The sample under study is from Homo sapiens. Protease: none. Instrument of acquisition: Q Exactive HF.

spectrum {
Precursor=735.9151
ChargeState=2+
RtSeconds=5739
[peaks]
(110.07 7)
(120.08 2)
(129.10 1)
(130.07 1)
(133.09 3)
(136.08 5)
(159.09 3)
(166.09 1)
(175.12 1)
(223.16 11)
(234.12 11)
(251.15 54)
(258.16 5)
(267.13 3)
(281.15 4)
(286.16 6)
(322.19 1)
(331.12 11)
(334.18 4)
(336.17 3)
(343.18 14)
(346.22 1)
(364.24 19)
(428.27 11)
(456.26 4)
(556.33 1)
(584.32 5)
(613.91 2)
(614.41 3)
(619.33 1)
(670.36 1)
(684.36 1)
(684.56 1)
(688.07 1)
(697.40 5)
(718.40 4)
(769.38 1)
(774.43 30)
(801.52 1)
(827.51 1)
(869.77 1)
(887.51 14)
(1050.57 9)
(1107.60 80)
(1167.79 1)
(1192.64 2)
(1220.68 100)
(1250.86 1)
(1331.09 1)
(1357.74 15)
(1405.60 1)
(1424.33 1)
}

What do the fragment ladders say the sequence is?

The precursor at m/z 735.9151, charge 2+, has a neutral mass of 1469.816 Da.

y-ion ladder, read starting at the C-terminus, from H2O plus a proton (19.018):
y1 175.12: +156.10 = R
y2 322.19: +147.07 = F
y? 774.43: +452.24 = a stretch of undetermined residues
y? 887.51: +113.08 = L/I
y? 1050.57: +163.06 = Y
y? 1107.60: +57.03 = G
y? 1220.68: +113.08 = L/I
y? 1357.74: +137.06 = H
Spacing between the final y ion and MH+: 113.08 = L/I

Take a proton (1.007) as the start and read the b series from the N-terminus:
b2 251.15: +250.14 = a gap that fits H + L/I (order open)
b3 364.24: +113.09 = L/I
b5 584.32: +220.08 = a gap that fits G + Y (order open)
b6 697.40: +113.08 = L/I

What the steps support is LHLGYL{452.24}FR; they leave the rest open. I and L are not distinguished.

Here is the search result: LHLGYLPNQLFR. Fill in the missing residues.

452.24: PNQL, 452.238 by calculation
Calculated mass 1469.814 Da; observed 1469.816 Da.

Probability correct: 99%
Annotation:
* 1220.68 = y10
* 1107.60 = y9
* 251.15 = b2
* 774.43 = y6
* 364.24 = b3
* 1357.74 = y11
* 887.51 = y7
* 223.16 = a2
* 1050.57 = y8
* 110.07 = H immonium
* 697.40 = b6
* 584.32 = b5
* 136.08 = Y immonium
* 334.18 = int. LGY
* 120.08 = F immonium
* 556.33 = a5
* 175.12 = y1
* 346.22 = b3-H2O
* 322.19 = y2